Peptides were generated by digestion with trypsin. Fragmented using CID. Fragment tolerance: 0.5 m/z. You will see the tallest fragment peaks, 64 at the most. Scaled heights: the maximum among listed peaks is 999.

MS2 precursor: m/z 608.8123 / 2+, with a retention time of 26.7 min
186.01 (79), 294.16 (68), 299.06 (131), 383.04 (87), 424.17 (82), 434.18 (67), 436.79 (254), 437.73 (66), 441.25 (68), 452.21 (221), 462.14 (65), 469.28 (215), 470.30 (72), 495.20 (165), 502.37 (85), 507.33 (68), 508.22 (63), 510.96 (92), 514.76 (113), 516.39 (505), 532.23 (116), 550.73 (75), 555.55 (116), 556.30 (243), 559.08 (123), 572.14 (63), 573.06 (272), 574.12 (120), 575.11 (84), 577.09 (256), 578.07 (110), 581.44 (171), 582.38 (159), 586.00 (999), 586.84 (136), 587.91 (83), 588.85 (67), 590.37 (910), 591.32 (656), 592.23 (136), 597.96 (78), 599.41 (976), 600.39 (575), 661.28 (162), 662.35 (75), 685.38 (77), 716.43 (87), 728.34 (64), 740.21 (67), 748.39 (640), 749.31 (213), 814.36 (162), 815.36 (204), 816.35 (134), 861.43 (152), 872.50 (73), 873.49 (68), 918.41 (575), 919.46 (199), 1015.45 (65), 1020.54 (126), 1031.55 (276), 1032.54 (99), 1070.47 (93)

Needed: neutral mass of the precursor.
1215.610 Da, where the mass equals 2 times (m/z − 1.00728).

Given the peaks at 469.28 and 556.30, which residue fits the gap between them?
Between the peaks lies a gap of 87.02, matching serine (S), for which the residue mass is 87.03.

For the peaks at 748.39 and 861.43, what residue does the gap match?
A residue mass of 113.08, that of leucine or isoleucine (L/I), matches the observed gap of 113.04.

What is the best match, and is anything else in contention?
GQLGLSEEQQK
Confidence: 99%

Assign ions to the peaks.
532.23 y4, 661.28 y5, 748.39 y6, 861.43 y7, 918.41 y8, 1031.55 y9, 516.39 y9++, 186.01 b2, 299.06 b3, 469.28 b5, 556.30 b6, 685.38 b7, 814.36 b8, 1070.47 b10, 507.33 y9-H2O++, 452.21 b5-NH3, 441.25 a5, 599.41 parent-H2O++, 470.30 b5 iso1, 662.35 y5 iso1, 749.31 y6 iso1, 919.46 y8 iso1, 1032.54 y9 iso1

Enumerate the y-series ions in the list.
y4, y5, y6, y7, y8 and y9.

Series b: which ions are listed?
b2, b3, b5, b6, b7, b8 and b10.

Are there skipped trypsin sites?
It has none.

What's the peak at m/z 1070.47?
The signal at m/z 1070.47 corresponds to b10, namely the first 10 residues (GQLGLSEEQQ), charge 1+.